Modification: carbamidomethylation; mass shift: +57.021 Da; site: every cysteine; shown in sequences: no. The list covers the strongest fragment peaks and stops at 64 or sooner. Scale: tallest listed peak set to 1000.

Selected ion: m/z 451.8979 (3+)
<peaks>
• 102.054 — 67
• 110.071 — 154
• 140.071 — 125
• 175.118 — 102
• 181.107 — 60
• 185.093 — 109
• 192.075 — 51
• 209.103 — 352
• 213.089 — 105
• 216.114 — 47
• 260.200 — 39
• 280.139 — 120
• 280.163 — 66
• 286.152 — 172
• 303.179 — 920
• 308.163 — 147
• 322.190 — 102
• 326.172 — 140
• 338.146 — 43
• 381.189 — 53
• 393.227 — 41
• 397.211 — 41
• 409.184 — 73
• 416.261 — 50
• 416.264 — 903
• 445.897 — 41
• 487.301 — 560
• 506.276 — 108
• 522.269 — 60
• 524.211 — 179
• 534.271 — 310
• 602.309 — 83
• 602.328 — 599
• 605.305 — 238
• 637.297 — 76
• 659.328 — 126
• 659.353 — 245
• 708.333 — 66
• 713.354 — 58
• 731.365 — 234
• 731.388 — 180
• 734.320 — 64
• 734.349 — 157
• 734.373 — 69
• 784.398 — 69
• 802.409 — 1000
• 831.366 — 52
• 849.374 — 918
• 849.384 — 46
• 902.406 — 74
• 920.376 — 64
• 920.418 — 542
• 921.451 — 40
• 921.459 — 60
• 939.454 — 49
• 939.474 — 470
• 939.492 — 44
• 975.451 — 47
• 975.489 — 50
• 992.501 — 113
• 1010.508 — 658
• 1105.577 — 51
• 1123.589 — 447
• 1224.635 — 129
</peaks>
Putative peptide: ETLAHAEDALQR
Confidence: secure
Modifications: none
Calculated monoisotopic mass: 1352.6684 Da
Precursor mass error: +2.5 ppm
Explained intensity: 74%
Bonds covered: 11 of 11
Order not shown by the fragments: none
Fragment ions: {"a1": 102.054, "imm. H": 110.071, "y1": 175.118, "internal-AH-28": 181.107, "internal-AH": 209.103, "b2-18": 213.089, "internal-AHA": 280.139, "y2-17": 286.152, "y2": 303.179, "internal-LAH": 322.190, "b3-18": 326.172, "internal-HAE": 338.146, "internal-LAHA": 393.227, "b4-18": 397.211, "internal-AHAE": 409.184, "y3": 416.261, "prec-18^3": 445.897, "y4": 487.301, "b5-18": 534.271, "y5": 602.328, "b6-18": 605.305, "y6-18": 713.354, "y6": 731.365, "b7-18": 734.349, "y7-18": 784.398, "y7": 802.409, "b8-18": 849.374, "b9-18": 920.418, "y8-18": 921.451, "y8": 939.474, "y9-18": 992.501, "y9": 1010.508, "y10-18": 1105.577, "y10": 1123.589, "y11": 1224.635}

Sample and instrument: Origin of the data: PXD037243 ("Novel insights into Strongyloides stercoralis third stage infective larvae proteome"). Source species: Strongyloides stercoralis. The protease used was trypsin. Mass spectrometer used: TripleTOF 5600.